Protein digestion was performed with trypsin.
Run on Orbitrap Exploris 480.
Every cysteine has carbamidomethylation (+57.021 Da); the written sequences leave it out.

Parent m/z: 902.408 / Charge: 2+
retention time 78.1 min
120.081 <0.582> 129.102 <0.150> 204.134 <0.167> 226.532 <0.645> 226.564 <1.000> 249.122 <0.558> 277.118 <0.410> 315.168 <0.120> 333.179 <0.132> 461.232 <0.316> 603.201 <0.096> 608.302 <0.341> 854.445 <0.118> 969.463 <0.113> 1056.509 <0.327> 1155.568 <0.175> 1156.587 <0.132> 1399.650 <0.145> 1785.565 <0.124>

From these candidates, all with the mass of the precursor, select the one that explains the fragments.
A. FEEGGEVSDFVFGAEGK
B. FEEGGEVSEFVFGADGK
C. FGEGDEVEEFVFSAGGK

Answer: A
The matched b and y ions number 9 for A, 5 for B and 1 for C.

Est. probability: 99%
Assignments: 120.081 is immonium F | 249.122 is a2 | 277.118 is b2 | 608.302 is y6 | 1056.509 is y10 | 461.232 is y5 | 1155.568 is y11 | 204.134 is y2 | 129.102 is y1-H2O | 333.179 is y3 | 315.168 is y3-H2O | 854.445 is y8 | 969.463 is y9